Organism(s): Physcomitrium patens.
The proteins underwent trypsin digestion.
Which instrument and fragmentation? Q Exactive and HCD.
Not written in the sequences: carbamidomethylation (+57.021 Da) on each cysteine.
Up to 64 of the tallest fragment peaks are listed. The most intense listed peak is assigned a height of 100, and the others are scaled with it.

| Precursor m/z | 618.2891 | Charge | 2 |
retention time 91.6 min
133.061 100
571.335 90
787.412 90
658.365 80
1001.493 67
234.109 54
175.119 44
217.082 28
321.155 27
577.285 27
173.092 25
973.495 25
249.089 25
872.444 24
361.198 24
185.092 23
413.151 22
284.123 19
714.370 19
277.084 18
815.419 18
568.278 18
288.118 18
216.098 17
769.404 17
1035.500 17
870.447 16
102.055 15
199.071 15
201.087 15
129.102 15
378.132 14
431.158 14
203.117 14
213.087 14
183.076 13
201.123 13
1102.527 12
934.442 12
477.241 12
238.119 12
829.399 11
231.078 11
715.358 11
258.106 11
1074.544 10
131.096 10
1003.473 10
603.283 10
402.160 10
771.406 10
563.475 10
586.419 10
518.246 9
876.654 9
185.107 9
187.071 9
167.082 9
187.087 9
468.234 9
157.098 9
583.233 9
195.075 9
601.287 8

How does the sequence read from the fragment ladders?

In neutral form, the 2+ precursor at m/z 618.2891 has a mass of 1234.564 Da.

With water plus a proton (19.018) as the starting point, the y ladder from the C-terminus reads:
y1 175.119: +156.101 = R
y2 361.198: +186.079 = W
y4 571.335: +210.137 = maybe L/I + P; order not shown
y5 658.365: +87.030 = S
y6 787.412: +129.047 = E
y7 934.442: +147.030 = M(+15.99)
y8 1035.500: +101.058 = T
Difference between MH+ and the last y ion: 200.07 = maybe A + E; order not shown

These singly charged ions give only part of the sequence: <200.07>TM[+15.9949]ES<210.137>WR.

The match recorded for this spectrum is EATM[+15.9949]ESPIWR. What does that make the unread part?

- EA: calculated 200.080, observed 200.07
- PI: calculated 210.137, observed 210.137
Total: 1234.565 Da calculated, 1234.564 Da from the precursor.

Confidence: near certain
Identified fragments:
m/z 102.06: a1+
m/z 173.09: a2+
m/z 175.12: y1+
m/z 183.08: b2-H2O+
m/z 201.09: b2+
m/z 284.12: b3-H2O+
m/z 361.20: y2+
m/z 378.13: internal TM[+15.9949]E
m/z 431.16: b4-H2O+
m/z 518.25: y8++
m/z 571.34: y4+
m/z 658.37: y5+
m/z 769.40: y6-H2O+
m/z 787.41: y6+
m/z 870.45: y7-CH4SO+
m/z 934.44: y7+
m/z 1035.50: y8+